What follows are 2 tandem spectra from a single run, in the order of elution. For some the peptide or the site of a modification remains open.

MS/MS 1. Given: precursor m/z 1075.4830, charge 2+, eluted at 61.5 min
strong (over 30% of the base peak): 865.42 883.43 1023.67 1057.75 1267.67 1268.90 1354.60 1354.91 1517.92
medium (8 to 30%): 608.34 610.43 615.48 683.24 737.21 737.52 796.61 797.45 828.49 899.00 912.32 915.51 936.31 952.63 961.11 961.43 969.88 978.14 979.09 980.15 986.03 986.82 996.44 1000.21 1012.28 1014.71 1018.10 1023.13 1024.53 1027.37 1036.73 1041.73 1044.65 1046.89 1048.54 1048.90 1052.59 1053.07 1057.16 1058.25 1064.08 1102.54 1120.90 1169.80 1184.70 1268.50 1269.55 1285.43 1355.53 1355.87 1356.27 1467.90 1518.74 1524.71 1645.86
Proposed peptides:
#1 ELDFQYSPFSAQQ[+0.9840]SMQSR: 85%
#2 ELDFQYSPFSAQQSMQ[+0.9840]SR: 5%
#3 ELDFQYSPFSAQ[+0.9840]QSMQSR: 5%
Assignments for the leading candidate: 608.34 is y5, 615.48 is b5-H2O, 737.52 is y6, 796.61 is b6, 865.42 is y7, 883.43 is b7, 952.63 is a8, 1023.67 is y9, 1024.53 is y9+i, 1267.67 is y11, 1268.50 is y11+i, 1354.60 is y12, 1517.92 is y13, 1518.74 is y13+i, 1524.71 is b13-H2O, 1645.86 is y14

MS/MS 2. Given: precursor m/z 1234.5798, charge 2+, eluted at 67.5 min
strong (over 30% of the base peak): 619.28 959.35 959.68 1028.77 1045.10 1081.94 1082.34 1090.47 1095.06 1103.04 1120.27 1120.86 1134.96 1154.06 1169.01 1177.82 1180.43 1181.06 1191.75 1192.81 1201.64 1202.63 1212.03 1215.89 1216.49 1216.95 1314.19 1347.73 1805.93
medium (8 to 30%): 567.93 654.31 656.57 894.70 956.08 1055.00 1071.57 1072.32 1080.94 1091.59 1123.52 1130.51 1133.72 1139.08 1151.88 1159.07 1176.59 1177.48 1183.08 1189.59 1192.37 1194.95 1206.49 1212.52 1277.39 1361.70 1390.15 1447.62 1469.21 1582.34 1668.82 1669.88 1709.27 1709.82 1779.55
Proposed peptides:
#1 SAAEEALQSFSGVTMPNAEQ[+0.9840]PFR: 40%
#2 SAAEEALQSFSGVTMPN[+0.9840]AEQPFR: 35%
Assignments for the leading candidate: 654.31 is b7-H2O, 959.68 is y8, 1090.47 is y9, 1091.59 is y9+i, 1120.27 is y20(2+), 1191.75 is y10, 1347.73 is y12, 1361.70 is b14-NH3, 1668.82 is y15, 1669.88 is y15+i

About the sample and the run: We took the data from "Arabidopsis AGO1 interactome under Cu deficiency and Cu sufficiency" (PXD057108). The origin of the sample is Arabidopsis thaliana. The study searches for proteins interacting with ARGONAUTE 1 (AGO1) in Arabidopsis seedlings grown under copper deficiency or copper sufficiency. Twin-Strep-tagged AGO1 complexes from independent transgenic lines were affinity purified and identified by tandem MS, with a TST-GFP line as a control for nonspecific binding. Seedlings grown 12 days on Cu-sufficient or Cu-deficient plates; TST-AGO1 complexes purified on Strep-Tactin XT; short SDS-PAGE, in-gel trypsin digestion, C18 desalting; nanoLC C18 60 min gradient, Orbitrap Fusion positive DDA Top50 with CID ion-trap MS/MS. The enzyme used for digestion was trypsin. How were the spectra acquired? On Orbitrap Fusion, using CID. Fragment masses are of low resolution, good to about 0.5 m/z.